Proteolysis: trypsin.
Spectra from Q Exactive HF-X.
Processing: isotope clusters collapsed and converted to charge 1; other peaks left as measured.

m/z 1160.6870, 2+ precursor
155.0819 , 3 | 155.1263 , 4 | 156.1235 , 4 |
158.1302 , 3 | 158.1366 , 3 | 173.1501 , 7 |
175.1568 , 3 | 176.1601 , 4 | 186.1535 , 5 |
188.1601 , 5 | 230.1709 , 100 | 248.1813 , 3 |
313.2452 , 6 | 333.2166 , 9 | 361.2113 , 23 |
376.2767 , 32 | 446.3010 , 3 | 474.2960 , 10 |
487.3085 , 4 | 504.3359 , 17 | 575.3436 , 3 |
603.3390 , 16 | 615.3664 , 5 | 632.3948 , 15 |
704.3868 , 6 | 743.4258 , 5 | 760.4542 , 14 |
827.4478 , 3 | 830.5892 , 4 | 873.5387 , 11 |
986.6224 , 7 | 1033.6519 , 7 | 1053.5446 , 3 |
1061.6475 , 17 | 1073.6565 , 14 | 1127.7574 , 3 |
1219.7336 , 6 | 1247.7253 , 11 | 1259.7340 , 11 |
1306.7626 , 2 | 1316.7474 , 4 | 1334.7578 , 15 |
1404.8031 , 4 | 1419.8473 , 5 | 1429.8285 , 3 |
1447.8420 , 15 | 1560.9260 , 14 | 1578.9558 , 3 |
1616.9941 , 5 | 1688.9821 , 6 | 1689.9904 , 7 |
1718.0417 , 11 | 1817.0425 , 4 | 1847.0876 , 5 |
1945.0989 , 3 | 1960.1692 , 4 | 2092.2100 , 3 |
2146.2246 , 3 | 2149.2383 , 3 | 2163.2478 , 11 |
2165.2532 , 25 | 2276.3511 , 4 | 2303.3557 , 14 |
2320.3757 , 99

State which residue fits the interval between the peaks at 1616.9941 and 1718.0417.
Gap 101.0476: threonine (T), residue mass 101.0477.

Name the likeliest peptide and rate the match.
[+229.1629]-MLETK[+229.1629]WSLLQQQK[+229.1629]
Conf.: 99%
Other candidates: none in contention

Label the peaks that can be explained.
230.17 (tag ion), 2320.38 (precursor), 376.28 (y1), 361.21 (b1), 1061.65 (b5), 504.34 (y2), 603.34 (b3), 1447.84 (b8), 632.39 (y3), 1334.76 (b7), 760.45 (y4), 1073.66 (y7), 1560.93 (b9), 1259.73 (y8), 873.54 (y5), 1718.04 (y10), 1247.73 (b6), 474.30 (b2), 333.22 (a1), 1033.65 (a5), 1689.99 (b10 isotope), 986.62 (y6), 1219.73 (a6), 704.39 (b4), 1688.98 (b10), 1419.85 (a8), 1616.99 (y9), 1847.09 (y11), 743.43 (y4-NH3), 615.37 (y3-NH3), 1960.17 (y12), 1316.75 (b7-H2O), 487.31 (y2-NH3), 1817.04 (b11), 446.30 (a2), 575.34 (a3), 1429.83 (b8-H2O), 1945.10 (b12), 1306.76 (a7)

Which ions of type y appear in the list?
y1, y2, y3, y4, y5, y6, y7, y8, y9, y10, y11 and y12.